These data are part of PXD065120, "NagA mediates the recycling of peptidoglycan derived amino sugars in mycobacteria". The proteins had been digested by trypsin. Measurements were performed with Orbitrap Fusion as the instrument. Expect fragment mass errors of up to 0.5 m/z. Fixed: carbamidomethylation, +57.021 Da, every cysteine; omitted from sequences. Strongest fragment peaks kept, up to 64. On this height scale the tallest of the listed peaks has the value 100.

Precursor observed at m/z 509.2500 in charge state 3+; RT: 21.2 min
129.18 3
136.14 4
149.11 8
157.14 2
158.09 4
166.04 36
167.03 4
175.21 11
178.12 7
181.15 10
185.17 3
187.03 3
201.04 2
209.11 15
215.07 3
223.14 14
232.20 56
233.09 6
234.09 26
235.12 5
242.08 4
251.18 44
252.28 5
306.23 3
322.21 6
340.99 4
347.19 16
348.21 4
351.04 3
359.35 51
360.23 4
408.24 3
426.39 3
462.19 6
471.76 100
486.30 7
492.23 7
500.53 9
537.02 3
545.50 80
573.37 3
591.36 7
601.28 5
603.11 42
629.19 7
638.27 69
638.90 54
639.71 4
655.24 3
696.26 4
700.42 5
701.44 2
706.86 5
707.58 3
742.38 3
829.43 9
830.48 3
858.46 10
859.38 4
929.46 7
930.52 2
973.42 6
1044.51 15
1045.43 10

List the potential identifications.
{"IHADGSVEVRDDGR": "99%"}

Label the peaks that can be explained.
y1 = 175.21 | y2 = 232.20 | y3 = 347.19 | y4 = 462.19 | y6^2 = 359.35 | y10^2 = 545.50 | y11^2 = 603.11 | y12^2 = 638.27 | y13^2 = 706.86 | y13^3 = 471.76 | b2 = 251.18 | b3 = 322.21 | y1-18 = 157.14 | y1-17 = 158.09 | y5-17 = 601.28 | y7-17 = 829.43 | a2 = 223.14 | y7-17 isotope = 830.48

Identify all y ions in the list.
y1, y2, y3, y4, y6, y10, y11, y12 and y13.

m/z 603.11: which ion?
m/z 603.11 is identified as y11^2, representing the last 11 residues (DGSVEVRDDGR), charge 2+.

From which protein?
DNA gyrase subunit B (gyrB, A0QNE0), residues 69 to 82.